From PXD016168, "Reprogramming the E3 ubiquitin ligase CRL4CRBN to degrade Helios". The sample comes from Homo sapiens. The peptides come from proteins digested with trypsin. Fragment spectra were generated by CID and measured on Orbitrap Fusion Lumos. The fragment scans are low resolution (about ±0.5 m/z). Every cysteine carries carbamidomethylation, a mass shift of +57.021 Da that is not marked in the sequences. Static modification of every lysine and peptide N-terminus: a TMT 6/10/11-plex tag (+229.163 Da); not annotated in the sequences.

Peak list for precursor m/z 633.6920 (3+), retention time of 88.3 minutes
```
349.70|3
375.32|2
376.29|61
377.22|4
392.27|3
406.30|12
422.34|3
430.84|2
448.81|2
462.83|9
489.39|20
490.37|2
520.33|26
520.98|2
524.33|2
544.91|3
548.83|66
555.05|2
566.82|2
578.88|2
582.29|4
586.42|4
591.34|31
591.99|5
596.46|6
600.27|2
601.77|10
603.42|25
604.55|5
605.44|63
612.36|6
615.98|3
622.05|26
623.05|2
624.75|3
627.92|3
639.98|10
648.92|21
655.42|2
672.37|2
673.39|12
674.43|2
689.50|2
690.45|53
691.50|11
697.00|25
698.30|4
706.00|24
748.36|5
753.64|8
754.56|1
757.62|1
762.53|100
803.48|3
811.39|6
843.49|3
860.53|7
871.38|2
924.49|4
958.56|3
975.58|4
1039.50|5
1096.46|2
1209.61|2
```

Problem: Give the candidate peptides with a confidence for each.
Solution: DHSEILDGISNIK, 0.99

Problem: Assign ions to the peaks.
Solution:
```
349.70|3 b(4)²⁺
375.32|2 ?
376.29|61 y(1)
377.22|4 y(1) iso1
392.27|3 ?
406.30|12 b(5)²⁺
422.34|3 ?
430.84|2 ?
448.81|2 ?
462.83|9 b(6)²⁺
489.39|20 y(2)
490.37|2 y(2) iso1
520.33|26 b(7)²⁺
520.98|2 ?
524.33|2 ?
544.91|3 y(8)²⁺
548.83|66 b(8)²⁺
555.05|2 ?
566.82|2 ?
578.88|2 ?
582.29|4 ?
586.42|4 y(3)-NH3
591.34|31 ?
591.99|5 ?
596.46|6 b(9)-H2O²⁺
600.27|2 ?
601.77|10 y(9)²⁺
603.42|25 y(3)
604.55|5 y(3) iso1
605.44|63 b(9)²⁺
612.36|6 ?
615.98|3 ?
622.05|26 ?
623.05|2 ?
624.75|3 ?
627.92|3 ?
639.98|10 b(10)-H2O²⁺
648.92|21 b(10)²⁺
655.42|2 ?
672.37|2 y(4)-H2O
673.39|12 y(4)-NH3
674.43|2 y(4)-NH3 iso1
689.50|2 ?
690.45|53 y(4)
691.50|11 y(4) iso1
697.00|25 b(11)-H2O²⁺
698.30|4 b(4)
706.00|24 b(11)²⁺
748.36|5 ?
753.64|8 ?
754.56|1 ?
757.62|1 ?
762.53|100 b(12)²⁺
803.48|3 y(5)
811.39|6 b(5)
843.49|3 y(6)-NH3
860.53|7 y(6)
871.38|2 ?
924.49|4 b(6)
958.56|3 y(7)-NH3
975.58|4 y(7)
1039.50|5 b(7)
1096.46|2 b(8)
1209.61|2 b(9)
```